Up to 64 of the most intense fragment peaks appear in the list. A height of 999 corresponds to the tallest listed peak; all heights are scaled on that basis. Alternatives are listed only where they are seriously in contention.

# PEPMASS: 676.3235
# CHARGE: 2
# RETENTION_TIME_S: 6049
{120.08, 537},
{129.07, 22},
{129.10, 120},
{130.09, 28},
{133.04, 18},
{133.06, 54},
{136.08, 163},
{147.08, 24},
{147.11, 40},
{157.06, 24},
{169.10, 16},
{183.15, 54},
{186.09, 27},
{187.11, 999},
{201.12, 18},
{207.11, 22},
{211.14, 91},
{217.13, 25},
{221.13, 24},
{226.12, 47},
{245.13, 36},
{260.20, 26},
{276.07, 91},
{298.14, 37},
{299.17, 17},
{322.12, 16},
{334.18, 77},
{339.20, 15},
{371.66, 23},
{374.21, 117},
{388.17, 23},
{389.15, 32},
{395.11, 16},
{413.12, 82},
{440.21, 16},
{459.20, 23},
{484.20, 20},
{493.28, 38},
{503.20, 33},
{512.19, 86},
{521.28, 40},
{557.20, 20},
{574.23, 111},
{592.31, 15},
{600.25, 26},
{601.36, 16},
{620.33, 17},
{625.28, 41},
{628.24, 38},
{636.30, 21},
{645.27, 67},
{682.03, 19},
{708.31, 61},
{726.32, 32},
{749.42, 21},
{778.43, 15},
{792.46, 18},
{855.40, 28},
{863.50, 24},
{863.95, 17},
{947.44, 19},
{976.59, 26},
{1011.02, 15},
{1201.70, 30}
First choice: DC(cam)LNAAPLYFPA
Chance of being right: 99%
PTMs: carbamidomethylation on C2
Molecular formula: C62H90N14O18S
Theoretical neutral mass: 1350.6278 Da
Precursor mass error: +3.4 ppm
Matched intensity: 69%
Bonds covered: 8 of 11
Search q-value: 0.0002
Protein match: Ras GTPase-activating protein-binding protein 2 (LOC113493164, A0A7E5VES6)
Protein positions: 387-398
Taxon: Trichoplusia ni
Labelled peaks:
187.11	y2
334.18	y3
778.43	y7
276.07	b2
389.15	b3
503.20	b4
574.23	b5
645.27	b6
855.40	b8
169.10	y2-H2O
557.20	b5-NH3
628.24	b6-NH3
183.15	int. PL-CO
186.09	int. NA
211.14	int. PL
217.13	int. FP-CO
245.13	int. FP
299.17	int. LNA
374.21	int. PLY
388.17	int. C(cam)LN
459.20	int. C(cam)LNA
521.28	int. PLYF
120.08	imm. F
133.04	imm. C(cam)
136.08	imm. Y

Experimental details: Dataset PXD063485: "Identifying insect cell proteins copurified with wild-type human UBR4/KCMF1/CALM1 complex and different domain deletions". This sample is of Trichoplusia ni origin. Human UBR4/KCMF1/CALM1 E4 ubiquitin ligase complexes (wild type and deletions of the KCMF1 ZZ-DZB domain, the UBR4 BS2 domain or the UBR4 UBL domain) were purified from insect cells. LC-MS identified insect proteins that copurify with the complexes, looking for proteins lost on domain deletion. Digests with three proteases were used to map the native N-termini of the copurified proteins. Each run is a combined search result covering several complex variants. Peptides were generated by digestion with Asp-N. MS instrument: Orbitrap Exploris 480 | fragmentation: HCD.